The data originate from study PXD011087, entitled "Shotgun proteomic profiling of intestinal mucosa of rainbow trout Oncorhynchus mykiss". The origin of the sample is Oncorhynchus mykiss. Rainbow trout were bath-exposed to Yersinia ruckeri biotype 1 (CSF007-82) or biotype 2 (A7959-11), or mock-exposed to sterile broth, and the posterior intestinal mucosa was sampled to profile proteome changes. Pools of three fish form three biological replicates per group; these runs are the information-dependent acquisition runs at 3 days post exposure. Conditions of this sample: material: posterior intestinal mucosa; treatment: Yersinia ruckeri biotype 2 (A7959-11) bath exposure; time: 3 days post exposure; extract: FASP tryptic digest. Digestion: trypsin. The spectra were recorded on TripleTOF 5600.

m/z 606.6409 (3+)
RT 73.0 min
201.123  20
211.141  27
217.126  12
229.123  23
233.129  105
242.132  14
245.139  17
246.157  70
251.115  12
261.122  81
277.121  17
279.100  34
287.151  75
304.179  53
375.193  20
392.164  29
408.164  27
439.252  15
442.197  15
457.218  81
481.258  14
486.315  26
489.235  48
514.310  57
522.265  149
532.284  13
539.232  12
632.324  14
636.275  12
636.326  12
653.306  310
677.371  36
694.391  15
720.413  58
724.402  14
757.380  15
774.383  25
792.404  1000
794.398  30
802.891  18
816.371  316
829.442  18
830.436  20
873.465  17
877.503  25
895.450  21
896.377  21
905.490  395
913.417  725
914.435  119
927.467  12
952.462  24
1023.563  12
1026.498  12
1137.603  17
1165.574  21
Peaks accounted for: y2 +AR = 246.16 | y3 +E = 375.19 | y4 +F = 522.27 | y5 +M = 653.31 | y6 +Y = 816.37 | y7 +P = 913.42 | y7++ = 457.22 | y8 +I = 1026.50 | b2 +FR = 304.18 | b4 +PI = 514.31 | b5 +Y = 677.37 | b6 +D = 792.40 | b7 +I = 905.49 | y5-NH3 = 636.28 | b2-NH3 = 287.15 | b6-H2O = 774.38 | a4 = 486.32 | int PI = 211.14 | int PY-CO = 233.13 | int PY = 261.12 | int PYM = 392.16 | int PIYD = 489.24 | int PYMF = 539.23
Match: FRPIYDIPYMFEAR
Confidence: confident
Competing matches: none in contention
Molecular formula: C87H124N20O21S
Theoretical neutral mass: 1816.8971 Da
Intensity explained: 83%
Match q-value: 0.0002
Measured neutral mass: 1816.901 Da